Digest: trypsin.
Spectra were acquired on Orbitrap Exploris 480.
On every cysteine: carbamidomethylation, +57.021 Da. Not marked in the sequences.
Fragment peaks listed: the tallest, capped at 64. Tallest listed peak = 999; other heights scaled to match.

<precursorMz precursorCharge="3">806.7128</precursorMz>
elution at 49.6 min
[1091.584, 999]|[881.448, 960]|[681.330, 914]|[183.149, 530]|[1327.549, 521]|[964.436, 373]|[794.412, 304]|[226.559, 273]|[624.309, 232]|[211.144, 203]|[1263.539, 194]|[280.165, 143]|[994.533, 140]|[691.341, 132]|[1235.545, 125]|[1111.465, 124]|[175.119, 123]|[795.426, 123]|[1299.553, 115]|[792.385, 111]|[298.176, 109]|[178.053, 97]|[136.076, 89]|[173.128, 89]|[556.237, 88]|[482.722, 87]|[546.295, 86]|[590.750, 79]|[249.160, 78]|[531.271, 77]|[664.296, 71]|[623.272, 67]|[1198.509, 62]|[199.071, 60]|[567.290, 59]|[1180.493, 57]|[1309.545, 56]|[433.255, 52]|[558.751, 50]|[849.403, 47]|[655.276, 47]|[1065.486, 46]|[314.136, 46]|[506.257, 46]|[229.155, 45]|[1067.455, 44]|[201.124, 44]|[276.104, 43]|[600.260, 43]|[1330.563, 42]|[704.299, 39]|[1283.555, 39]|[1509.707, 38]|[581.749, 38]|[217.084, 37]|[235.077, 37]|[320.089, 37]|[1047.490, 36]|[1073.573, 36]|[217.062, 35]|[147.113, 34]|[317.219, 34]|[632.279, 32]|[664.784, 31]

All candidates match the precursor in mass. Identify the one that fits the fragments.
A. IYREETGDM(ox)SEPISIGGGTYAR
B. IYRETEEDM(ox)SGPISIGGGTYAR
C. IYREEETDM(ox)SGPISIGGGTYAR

(A)
The matched b and y ions number 19 for A, 12 for B and 12 for C.

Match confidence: very high
Identified fragments: 136.076: imm(Y); 173.128: int. IS-CO; 175.119: y(1); 183.149: int. PI-CO; 201.124: int. IS; 211.144: int. PI; 249.160: a(2); 280.165: int. PIS-H2O; 298.176: int. PIS; 314.136: int. SEP; 320.089: int. GDM(ox); 433.255: b(3); 482.722: b(8)²⁺; 546.295: y(11)²⁺; 556.237: b(9)²⁺; 567.290: y(5); 590.750: b(10)-H2O²⁺; 624.309: y(6); 655.276: b(11)-H2O²⁺; 681.330: y(7); 691.341: b(5); 792.385: b(6); 794.412: y(8); 849.403: b(7); 881.448: y(9); 964.436: b(8); 994.533: y(10); 1073.573: y(11)-H2O; 1091.584: y(11); 1111.465: b(9); 1180.493: b(10)-H2O; 1198.509: b(10); 1263.539: b(11)-CH4SO; 1299.553: a(11); 1309.545: b(11)-H2O; 1327.549: b(11)